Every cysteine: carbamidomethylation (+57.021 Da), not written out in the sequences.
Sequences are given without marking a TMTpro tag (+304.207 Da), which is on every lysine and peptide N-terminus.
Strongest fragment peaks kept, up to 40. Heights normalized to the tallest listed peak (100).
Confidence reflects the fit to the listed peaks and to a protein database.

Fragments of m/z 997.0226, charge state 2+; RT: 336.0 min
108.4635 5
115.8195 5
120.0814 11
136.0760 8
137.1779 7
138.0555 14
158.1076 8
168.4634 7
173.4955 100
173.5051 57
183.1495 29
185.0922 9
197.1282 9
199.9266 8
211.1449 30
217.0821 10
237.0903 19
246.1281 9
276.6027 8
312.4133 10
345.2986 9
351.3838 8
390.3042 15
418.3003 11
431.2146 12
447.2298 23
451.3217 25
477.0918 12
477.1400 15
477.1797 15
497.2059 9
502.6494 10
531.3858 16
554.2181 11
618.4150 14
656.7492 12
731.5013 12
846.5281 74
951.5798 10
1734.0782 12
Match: IISLDPSDCLQPLSM - confident
PTMs: only the fixed ones
Chemical formula: C80[13C]7H146N18[15N]2O28S2
Precursor mass error: +3.7 ppm
Explained intensity: 27%
Cleavages seen: 7 of 14
Observed mass: 1992.031 Da
Termini: one end was not made by the enzyme
Peak assignments:
y2 237.0903
a1 390.3042
b1 418.3003
y4 447.2298
b2 531.3858
b3 618.4150
b4 731.5013
b5 846.5281

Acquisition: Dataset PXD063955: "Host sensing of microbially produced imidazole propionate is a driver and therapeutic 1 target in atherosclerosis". Species of origin: Mus musculus. Proteolytic enzyme: trypsin. Spectra were recorded on Orbitrap Fusion using HCD fragmentation.